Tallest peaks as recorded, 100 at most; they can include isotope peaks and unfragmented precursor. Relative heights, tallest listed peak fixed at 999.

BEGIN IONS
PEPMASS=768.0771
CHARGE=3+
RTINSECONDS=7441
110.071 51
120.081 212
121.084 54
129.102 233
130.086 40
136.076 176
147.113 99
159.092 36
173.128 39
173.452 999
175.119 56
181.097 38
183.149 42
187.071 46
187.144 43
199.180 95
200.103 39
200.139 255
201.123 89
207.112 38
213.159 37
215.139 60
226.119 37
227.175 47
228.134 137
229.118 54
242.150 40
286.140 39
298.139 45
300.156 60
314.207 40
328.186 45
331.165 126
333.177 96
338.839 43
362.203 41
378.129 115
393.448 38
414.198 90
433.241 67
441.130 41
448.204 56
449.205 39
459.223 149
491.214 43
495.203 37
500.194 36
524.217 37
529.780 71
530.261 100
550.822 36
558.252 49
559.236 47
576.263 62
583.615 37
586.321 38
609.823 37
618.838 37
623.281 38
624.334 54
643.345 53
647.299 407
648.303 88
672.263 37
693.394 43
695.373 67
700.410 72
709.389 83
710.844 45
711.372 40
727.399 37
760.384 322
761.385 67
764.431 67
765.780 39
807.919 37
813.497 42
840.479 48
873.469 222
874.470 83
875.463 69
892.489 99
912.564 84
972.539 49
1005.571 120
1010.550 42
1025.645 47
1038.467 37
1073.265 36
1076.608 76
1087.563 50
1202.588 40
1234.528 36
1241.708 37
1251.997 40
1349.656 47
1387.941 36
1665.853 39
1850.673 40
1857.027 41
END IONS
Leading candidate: NIGEILSLLFDDVLLAQDGEK (99%)
Mods: none
Chemical formula: C103H168N24O35
Protein match: Two-component response regulator (SMUL_1539, A0AA86AM61)
Location: 19-39
Taxon: Sulfurospirillum multivorans
Observed mass: 2301.209 Da
Peak annotations: 647.299 -> y(6), 760.384 -> y(7), 200.139 -> a(2), 129.102 -> y(1)-H2O, 873.469 -> y(8), 120.081 -> immonium F, 228.134 -> b(2), 378.129 -> int. FDD, 147.113 -> y(1), 333.177 -> y(3), 414.198 -> b(4), 648.303 -> y(6) 13C, 709.389 -> b(7)-H2O, 874.470 -> y(8) 13C, 761.385 -> y(7) 13C, 576.263 -> y(5), 300.156 -> int. IGE, 448.204 -> y(4), 121.084 -> immonium F 13C, 1087.563 -> y(10), 558.252 -> y(5)-H2O, 972.539 -> y(9), 840.479 -> b(8), 1349.656 -> y(12), 559.236 -> y(5)-NH3, 328.186 -> int. DVL, 491.214 -> int. LFDD, 1202.588 -> y(11), 130.086 -> y(1)-NH3, 314.207 -> int. ILS, 727.399 -> b(7)

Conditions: Species listed for the study: Sulfurospirillum multivorans and Sulfurospirillum cavolei NBRC 109482. Experimental condition: material: cells; extract: crude extract, short SDS gel cleanup. The peptides come from proteins digested with trypsin. The spectra come from Orbitrap Fusion, and fragmentation was by HCD.